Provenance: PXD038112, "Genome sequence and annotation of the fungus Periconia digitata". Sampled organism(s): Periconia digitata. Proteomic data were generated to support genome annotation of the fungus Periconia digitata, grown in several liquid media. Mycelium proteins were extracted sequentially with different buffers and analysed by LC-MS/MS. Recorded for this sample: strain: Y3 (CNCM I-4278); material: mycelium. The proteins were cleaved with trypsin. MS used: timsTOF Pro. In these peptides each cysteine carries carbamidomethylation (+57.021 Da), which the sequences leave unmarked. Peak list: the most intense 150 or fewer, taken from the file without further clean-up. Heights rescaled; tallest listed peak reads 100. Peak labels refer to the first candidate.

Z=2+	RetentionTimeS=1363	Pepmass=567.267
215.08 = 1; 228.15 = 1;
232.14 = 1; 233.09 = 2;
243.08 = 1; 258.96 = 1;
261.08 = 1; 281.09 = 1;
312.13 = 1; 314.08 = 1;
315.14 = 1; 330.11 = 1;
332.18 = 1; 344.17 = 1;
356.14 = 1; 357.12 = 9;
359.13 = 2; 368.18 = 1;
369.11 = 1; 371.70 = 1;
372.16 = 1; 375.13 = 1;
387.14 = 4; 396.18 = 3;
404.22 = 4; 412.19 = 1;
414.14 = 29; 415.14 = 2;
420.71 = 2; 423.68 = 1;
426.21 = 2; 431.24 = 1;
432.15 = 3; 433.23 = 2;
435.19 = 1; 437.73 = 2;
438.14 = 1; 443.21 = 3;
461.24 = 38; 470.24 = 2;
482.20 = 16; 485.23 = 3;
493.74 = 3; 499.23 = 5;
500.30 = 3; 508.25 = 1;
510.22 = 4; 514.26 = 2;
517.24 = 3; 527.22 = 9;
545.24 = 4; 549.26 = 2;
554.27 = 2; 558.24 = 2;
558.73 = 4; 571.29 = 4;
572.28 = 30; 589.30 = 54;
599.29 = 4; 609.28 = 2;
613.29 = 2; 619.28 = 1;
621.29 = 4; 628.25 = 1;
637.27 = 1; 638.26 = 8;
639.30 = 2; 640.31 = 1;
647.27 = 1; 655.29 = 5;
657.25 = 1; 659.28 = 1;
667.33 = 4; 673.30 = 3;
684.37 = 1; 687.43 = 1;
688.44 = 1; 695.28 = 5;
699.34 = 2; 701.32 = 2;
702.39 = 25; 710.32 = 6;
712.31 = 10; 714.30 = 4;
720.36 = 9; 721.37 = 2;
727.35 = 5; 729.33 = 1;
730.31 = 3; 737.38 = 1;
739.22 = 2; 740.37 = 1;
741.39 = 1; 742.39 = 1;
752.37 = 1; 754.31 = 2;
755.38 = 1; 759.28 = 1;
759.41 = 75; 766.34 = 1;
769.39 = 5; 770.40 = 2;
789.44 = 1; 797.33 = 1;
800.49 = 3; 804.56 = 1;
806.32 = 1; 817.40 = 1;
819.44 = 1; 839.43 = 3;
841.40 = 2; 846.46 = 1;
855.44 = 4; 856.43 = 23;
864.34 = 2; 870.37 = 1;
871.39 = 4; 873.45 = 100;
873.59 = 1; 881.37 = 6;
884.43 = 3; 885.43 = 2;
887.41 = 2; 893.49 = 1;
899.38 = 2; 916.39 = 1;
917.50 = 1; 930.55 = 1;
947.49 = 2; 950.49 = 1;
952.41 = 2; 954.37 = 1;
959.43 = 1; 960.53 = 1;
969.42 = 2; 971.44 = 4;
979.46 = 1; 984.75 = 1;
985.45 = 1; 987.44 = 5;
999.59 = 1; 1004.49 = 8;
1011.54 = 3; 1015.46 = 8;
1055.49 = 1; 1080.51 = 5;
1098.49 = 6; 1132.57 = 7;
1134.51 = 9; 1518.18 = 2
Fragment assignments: y3 = 404.22 | y4 = 461.24 | y5 = 589.30 | y6 = 702.39 | y7 = 759.41 | y8 = 873.45 | y9 = 1004.49 | b2 = 261.08 | b3 = 375.13 | b4 = 432.15 | b5 = 545.24 | b6 = 673.30 | b7 = 730.31 | b8 = 916.39 | b9 = 987.44 | y5-NH3 = 572.28 | y7-NH3++ = 371.70 | y8-NH3 = 856.43 | b3-H2O = 357.12 | b4-H2O = 414.14 | b5-H2O = 527.22 | b6-H2O = 655.29 | b7-H2O = 712.31 | b8-NH3 = 899.38 | b9-H2O = 969.42 | a2 = 233.09 | a5 = 517.24
Peptide matches:
- EMNGLQGWAK (prob. 99%)
Molecular formula: C49H76N14O15S
Bond coverage: 9 of 9
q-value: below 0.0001